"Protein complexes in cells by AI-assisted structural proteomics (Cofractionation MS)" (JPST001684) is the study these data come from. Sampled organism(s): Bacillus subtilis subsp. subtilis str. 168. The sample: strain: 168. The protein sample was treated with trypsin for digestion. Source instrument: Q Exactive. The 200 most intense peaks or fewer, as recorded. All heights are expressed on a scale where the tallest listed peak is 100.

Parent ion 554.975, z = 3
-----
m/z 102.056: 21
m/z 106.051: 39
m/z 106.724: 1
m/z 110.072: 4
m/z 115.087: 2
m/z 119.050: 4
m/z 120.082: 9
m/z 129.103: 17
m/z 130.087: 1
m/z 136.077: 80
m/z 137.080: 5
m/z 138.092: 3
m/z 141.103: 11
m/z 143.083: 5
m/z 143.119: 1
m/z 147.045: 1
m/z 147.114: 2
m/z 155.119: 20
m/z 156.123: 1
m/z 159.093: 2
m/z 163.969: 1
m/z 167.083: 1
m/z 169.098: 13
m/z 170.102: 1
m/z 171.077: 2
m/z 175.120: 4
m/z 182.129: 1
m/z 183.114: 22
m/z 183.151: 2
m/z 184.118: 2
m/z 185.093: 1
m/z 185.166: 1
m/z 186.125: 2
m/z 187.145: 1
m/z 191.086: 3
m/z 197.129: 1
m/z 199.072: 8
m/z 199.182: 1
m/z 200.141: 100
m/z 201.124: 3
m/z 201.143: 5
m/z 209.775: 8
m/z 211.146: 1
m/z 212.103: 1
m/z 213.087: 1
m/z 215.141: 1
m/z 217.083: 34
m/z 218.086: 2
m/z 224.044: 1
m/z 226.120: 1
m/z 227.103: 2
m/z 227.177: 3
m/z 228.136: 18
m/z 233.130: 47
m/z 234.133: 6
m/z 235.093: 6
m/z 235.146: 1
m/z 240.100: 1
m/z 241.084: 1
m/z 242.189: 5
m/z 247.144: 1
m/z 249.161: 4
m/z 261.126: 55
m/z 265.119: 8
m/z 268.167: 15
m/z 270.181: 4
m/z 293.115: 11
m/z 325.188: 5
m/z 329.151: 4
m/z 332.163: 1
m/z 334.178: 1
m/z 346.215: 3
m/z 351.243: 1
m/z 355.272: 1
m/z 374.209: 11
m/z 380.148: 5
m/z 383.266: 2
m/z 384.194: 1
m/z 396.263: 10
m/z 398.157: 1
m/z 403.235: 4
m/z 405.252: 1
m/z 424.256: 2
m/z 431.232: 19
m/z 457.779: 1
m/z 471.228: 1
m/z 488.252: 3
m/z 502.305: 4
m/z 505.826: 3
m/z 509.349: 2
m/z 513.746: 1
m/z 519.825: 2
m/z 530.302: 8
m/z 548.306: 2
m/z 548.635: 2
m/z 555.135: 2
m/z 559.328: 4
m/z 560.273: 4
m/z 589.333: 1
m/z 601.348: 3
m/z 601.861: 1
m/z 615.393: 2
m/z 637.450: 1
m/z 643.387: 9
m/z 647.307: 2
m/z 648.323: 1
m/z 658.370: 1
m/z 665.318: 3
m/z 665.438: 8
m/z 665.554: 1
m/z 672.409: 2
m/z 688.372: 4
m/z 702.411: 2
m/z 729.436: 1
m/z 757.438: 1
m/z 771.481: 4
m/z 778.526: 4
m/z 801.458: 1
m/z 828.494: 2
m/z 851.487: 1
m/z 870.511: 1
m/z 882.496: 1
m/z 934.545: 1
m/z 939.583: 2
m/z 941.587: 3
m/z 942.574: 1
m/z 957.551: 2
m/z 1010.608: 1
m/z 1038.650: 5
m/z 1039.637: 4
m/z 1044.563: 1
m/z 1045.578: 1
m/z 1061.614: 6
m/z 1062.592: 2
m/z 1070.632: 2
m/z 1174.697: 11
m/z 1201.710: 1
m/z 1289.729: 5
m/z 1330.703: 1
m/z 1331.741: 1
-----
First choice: NLPYIGVLKPAVYES
Conf.: 99%
Next best: none in contention
Chemical formula: C79H123N17O22 | Calculated monoisotopic mass: 1661.9029 Da | Share of listed intensity explained: 48% | Cleavages seen: 9 of 14 | Taxon: Bacillus subtilis | Neutral mass: 1661.903 Da | Order not fixed by the main ion series: N1-L2, G6-L8, P10-V12
Fragment annotation:
a_2+: 200.141
imm Y: 136.077
y_1+: 106.051
y_2-H2O+: 217.083
imm E: 102.056
internal PYIG: 431.232
b_2+: 228.136
internal PAV: 268.167
internal LPY: 374.209
internal KPAV: 396.263
internal PYIGVL: 643.387
internal PYIGV: 530.302
y_2+: 235.093
imm Y M+1: 137.080
b_3+: 325.188
a_2+ M+1: 201.143
y_3-H2O+: 380.148
internal PAVYE: 560.273
internal IGV: 270.181
y_6+: 665.318
b_4+: 488.252
y_2-H2O+ M+1: 218.086
internal IGVL: 383.266
y_6-H2O+: 647.307
y_10+: 1062.592
b_8+: 870.511
internal YIG: 334.178
y_3+: 398.157
b_4-NH3+: 471.228